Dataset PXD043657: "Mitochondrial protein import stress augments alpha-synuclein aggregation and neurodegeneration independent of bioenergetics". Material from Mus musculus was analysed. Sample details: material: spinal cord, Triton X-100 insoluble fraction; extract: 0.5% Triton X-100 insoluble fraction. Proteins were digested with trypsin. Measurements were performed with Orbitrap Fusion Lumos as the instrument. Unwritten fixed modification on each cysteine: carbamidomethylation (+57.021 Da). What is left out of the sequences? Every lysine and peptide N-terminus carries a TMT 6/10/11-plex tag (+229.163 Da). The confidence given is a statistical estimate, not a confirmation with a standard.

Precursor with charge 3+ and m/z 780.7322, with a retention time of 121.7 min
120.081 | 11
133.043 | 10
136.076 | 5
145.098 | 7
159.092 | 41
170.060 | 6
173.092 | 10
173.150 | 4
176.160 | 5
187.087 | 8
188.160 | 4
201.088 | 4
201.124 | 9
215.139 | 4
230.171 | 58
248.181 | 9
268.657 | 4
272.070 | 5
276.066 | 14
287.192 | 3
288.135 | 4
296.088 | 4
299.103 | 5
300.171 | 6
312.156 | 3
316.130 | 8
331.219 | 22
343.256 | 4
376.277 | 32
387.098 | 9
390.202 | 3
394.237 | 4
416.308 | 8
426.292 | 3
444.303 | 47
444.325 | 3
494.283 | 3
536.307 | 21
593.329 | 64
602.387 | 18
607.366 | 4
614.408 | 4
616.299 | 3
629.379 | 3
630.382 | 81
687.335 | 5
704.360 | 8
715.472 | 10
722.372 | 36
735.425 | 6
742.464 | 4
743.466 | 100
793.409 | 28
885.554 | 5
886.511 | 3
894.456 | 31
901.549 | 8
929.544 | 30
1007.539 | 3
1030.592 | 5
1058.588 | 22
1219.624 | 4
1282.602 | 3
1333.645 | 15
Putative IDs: {"TLWLWECDITAEGCK": "very high, 99%"}
Elemental formula: C99[13C]8H164N22[15N]2O30S2
Intensity explained: 84%
Bonds covered: 13 of 14
Protein match: Ribonuclease inhibitor (Rnh1, Q91VI7)
Precursor neutral mass: 2339.175 Da
Matched peaks: 743.466: b4; 630.382: b3; 593.329: y3; 230.171: tag ion; 444.303: b2; 159.092: immonium W; 722.372: y4; 376.277: y1; 894.456: y6; 929.544: b5; 793.409: y5; 331.219: b1; 1058.588: b6; 536.307: y2; 602.387: a3; 1333.645: b8; 276.066: int. CD; 133.043: immonium C(cam); 173.092: int. TA; 715.472: a4; 901.549: a5; 316.130: int. WE; 416.308: a2; 704.360: y4-H2O; 145.098: int. TA-CO; 300.171: int. LW; 1030.592: a6; 215.139: int. IT; 288.135: int. WE-CO; 201.088: int. AE; 268.657: y2²⁺; 1282.602: y9; 1007.539: y7; 426.292: b2-H2O